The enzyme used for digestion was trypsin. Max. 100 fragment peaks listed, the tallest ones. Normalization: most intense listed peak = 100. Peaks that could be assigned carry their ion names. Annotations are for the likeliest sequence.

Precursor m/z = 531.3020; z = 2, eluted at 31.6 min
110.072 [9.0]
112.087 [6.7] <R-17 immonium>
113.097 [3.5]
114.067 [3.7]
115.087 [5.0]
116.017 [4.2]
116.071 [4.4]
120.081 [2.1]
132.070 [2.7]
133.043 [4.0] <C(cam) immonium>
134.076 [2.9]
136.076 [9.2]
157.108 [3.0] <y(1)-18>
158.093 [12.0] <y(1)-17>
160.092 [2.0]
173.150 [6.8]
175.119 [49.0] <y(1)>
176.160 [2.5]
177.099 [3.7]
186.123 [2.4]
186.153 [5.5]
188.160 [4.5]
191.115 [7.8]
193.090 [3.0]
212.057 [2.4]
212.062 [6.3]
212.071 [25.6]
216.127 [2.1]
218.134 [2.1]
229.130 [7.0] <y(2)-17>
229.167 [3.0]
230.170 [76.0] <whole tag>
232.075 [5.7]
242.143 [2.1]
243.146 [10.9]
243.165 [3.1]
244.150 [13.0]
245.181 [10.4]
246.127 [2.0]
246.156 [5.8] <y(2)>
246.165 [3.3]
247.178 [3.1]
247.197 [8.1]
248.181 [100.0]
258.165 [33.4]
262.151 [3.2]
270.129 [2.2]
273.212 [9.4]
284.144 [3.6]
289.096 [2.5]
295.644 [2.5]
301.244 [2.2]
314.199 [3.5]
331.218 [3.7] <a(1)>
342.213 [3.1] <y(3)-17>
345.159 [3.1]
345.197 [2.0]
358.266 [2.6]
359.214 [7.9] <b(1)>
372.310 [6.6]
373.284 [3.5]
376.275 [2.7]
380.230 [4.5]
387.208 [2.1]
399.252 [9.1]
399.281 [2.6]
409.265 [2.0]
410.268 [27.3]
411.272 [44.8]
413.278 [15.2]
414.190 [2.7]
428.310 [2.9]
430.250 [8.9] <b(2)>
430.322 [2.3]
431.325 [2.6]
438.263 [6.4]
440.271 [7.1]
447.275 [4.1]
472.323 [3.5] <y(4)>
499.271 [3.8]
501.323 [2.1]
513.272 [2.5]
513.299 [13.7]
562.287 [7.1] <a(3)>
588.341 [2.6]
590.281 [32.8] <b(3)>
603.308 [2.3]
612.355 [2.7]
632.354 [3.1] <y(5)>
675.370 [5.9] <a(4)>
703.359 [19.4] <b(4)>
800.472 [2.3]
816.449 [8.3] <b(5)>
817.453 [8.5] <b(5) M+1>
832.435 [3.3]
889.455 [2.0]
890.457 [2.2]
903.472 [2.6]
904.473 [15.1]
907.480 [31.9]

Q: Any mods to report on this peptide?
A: Yes, it bears a TMT 6/10/11-plex tag on the N-terminus and carbamidomethylation on C3.

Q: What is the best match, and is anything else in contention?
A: (+229.16)-EAC(+57.02)ILAR (almost certain)

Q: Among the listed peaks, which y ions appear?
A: y1, y2, y4 and y5.

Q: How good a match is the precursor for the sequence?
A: Calc. m/z 531.3024, error -0.7 ppm.